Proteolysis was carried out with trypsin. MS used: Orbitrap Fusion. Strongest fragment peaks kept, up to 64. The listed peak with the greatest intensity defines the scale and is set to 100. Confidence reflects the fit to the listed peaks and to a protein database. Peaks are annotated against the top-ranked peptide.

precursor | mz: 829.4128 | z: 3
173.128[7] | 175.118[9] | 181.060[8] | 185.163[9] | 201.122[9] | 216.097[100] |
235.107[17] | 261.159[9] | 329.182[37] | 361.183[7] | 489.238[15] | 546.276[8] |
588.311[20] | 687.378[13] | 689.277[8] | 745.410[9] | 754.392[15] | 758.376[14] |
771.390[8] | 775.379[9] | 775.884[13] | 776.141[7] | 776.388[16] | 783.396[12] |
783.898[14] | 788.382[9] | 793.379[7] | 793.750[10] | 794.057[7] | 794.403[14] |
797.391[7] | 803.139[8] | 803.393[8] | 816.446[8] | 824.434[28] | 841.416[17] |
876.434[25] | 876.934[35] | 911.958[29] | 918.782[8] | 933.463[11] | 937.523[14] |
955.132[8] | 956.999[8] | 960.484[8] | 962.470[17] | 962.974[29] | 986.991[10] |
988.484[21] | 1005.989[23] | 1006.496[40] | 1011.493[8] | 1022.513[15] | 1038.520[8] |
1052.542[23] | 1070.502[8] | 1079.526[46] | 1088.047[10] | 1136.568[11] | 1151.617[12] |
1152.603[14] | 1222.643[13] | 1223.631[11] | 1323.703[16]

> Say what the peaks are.
| m/z | ion |
|---|---|
| 175.118 | y1 |
| 216.097 | b2 |
| 235.107 | int. FS |
| 261.159 | int. IF |
| 329.182 | b3 |
| 361.183 | y3 |
| 489.238 | y4 |
| 588.311 | y5 |
| 687.378 | y6 |
| 783.396 | y14++ |
| 783.898 | y14++ isotope |
| 788.382 | b8-H2O |
| 824.434 | y7 |
| 876.434 | y16++ |
| 876.934 | y16++ isotope |
| 911.958 | y17++ |
| 937.523 | y8 |
| 962.470 | y18++ |
| 962.974 | y18++ isotope |
| 1005.989 | y19++ |
| 1006.496 | y19++ isotope |
| 1052.542 | y9 |
| 1079.526 | y20++ |
| 1151.617 | y10 |
| 1222.643 | y11 |
| 1323.703 | y12 |

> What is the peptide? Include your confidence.
* SQIFSTAADNQTAVDIHVVQGER (prob. 99%)

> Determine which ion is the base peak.
The peak at m/z 216.097 belongs to b2, i.e. the first 2 residues (SQ), charge 1+.

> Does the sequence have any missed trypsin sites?
Zero.